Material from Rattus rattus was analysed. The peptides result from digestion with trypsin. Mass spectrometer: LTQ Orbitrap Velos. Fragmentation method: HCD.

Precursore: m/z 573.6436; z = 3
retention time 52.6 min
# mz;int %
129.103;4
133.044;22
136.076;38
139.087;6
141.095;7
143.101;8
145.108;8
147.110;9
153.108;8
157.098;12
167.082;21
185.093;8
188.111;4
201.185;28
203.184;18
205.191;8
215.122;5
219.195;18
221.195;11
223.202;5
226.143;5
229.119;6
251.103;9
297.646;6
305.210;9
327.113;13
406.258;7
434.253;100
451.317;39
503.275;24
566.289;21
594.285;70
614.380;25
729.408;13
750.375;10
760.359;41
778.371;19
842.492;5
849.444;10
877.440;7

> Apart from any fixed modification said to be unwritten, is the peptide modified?
Yes, it is modified: an iTRAQ 8-plex tag on the N-terminus, carbamidomethylation on C2 and an iTRAQ 8-plex tag on K9.

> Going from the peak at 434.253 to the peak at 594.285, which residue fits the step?
Observed difference: 160.032. Matching residue: cysteine (C) with carbamidomethylation. Residue mass: 160.031.

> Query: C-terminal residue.
Lysine [K].

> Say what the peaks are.
434.25 is b1 | 594.29 is b2 | 760.36 is b4-H2O | 451.32 is y1 | 136.08 is immonium Y | 614.38 is y2 | 133.04 is immonium C(cam) | 167.08 is internal-PS-H2O | 566.29 is a2 | 778.37 is b4 | 729.41 is y3 | 157.10 is internal-PS-CO | 849.44 is a5 | 750.38 is a4 | 305.21 is tag ion | 185.09 is internal-PS | 406.26 is a1 | 877.44 is b5 | 229.12 is internal-LD | 842.49 is y4

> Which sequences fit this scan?
[+304.2054]-EC[+57.0215]PSVLDYK[+304.2054]
Certainty: secure, 99%

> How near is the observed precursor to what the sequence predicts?
Error in ppm: -4.7 (calculated m/z 573.6463).

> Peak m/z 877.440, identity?
The m/z 877.440 peak is b5, meaning the first 5 residues (ECPSV), charge 1+.

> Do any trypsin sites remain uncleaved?
None present.

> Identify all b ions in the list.
b1, b2, b4 and b5.